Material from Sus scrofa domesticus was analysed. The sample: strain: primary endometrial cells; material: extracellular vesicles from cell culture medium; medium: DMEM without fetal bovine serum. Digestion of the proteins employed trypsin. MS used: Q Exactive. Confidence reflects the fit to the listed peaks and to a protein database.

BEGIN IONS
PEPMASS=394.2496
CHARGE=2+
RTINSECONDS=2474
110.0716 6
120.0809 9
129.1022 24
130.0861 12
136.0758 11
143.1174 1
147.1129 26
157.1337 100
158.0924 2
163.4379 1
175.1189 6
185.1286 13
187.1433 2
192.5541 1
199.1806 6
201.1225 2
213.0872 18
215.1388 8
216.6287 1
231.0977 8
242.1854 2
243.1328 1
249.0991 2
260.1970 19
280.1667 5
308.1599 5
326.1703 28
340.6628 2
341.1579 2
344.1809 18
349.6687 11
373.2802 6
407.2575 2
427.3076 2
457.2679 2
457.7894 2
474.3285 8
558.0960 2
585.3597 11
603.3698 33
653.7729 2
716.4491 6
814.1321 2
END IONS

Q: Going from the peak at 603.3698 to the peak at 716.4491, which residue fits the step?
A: Here the gap is 113.0793, a match for leucine or isoleucine (L/I) with its residue mass of 113.0841.

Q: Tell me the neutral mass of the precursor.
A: A neutral mass of 786.485 Da follows from (m/z − 1.00728) × 2.

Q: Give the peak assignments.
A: 147.1129 y1+, 260.1970 y2+, 373.2802 y3+, 474.3285 y4+, 603.3698 y5+, 716.4491 y6+, 185.1286 b2+, 129.1022 y1-H2O+, 130.0861 y1-NH3+, 242.1854 y2-H2O+, 585.3597 y5-H2O+, 157.1337 a2+, 187.1433 int. TL-CO, 213.0872 int. ET-H2O, 215.1388 int. TL, 231.0977 int. ET, 243.1328 int. IE, 326.1703 int. IET-H2O, 344.1809 int. IET, 457.2679 int. IETL

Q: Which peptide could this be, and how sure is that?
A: AIETLIK (95%)